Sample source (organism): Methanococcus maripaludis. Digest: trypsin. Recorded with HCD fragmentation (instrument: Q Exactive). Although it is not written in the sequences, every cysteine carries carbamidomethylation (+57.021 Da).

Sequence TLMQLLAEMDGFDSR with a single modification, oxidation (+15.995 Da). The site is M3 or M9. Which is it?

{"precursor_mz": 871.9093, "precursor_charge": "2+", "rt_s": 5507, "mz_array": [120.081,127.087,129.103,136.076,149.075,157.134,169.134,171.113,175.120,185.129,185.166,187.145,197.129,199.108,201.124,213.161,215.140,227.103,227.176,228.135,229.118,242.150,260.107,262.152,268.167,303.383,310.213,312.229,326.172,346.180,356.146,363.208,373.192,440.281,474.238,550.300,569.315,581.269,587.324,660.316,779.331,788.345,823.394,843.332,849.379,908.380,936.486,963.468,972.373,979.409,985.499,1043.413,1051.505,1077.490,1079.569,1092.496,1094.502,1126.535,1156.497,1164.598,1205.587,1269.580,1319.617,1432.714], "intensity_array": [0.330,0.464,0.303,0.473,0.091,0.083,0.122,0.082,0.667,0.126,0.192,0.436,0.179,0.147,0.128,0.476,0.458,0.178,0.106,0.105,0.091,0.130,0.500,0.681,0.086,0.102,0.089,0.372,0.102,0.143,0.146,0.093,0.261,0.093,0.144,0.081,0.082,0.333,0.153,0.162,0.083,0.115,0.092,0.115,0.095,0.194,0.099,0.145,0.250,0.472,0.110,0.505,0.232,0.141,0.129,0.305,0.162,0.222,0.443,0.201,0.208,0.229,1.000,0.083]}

M9 bears the modification, and the peptide is TLMQLLAEM[Oxidation]DGFDSR. ion(s): y8 at 972.373, y9 at 1043.413 and y10 at 1156.497 | fits: M9 | does not fit: M3.

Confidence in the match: 99%
Assigned peaks:
- y1 +R, 175.120
- y2 +S, 262.152
- y5 +GFD, 581.269
- y7 +M[Oxidation]D, 843.332
- y8 +E, 972.373
- y9 +A, 1043.413
- y10 +L, 1156.497
- y11 +L, 1269.580
- b2 +TL, 215.140
- b3 +M, 346.180
- b4 +Q, 474.238
- b5 +L, 587.324
- y7-CH4SO, 779.331
- y8-CH4SO, 908.380
- y9-CH4SO, 979.409
- y10-CH4SO, 1092.496
- y11-CH4SO, 1205.587
- b2-H2O, 197.129
- b5-H2O, 569.315
- a2, 187.145
- int LMQ, 373.192
- imm. F, 120.081